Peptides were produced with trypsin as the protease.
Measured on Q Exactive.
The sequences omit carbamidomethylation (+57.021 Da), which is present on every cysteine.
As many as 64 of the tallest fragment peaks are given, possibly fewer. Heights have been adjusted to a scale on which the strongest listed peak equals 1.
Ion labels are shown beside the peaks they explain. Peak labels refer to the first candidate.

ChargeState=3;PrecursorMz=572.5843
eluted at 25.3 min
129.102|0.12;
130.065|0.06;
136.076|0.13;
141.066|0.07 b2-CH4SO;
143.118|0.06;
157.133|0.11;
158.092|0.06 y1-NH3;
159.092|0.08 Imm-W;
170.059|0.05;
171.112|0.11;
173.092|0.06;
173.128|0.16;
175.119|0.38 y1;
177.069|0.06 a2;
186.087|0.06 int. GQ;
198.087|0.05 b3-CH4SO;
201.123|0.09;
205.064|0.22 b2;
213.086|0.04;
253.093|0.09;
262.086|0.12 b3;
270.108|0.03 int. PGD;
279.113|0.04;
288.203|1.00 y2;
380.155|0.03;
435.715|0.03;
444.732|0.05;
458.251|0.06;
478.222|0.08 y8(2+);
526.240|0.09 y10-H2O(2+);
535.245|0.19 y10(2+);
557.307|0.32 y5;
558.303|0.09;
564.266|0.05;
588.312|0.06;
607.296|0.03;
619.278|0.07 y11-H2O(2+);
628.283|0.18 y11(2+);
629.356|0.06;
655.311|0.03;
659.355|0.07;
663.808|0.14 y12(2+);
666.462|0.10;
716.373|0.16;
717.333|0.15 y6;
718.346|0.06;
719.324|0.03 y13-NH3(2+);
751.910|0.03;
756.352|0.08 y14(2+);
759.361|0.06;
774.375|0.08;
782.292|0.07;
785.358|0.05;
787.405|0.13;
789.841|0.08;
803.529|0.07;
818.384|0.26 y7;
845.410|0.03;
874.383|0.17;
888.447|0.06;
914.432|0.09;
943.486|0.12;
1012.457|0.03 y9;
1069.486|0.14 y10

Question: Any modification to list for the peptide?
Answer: Yes, list oxidation on M1.

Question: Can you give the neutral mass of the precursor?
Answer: 1714.731 Da, calculated as (m/z − 1.00728) × 3.

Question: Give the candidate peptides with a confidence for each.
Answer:
1) M[Oxidation]GGQAWGGHTCPGDLR, 0.99

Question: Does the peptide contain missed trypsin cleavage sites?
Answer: It has none.

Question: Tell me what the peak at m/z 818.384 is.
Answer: The signal at m/z 818.384 corresponds to y7, namely the last 7 residues (TCPGDLR), charge 1+.

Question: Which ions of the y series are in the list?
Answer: y1, y2, y5, y6, y7, y8, y9, y10, y11, y12 and y14.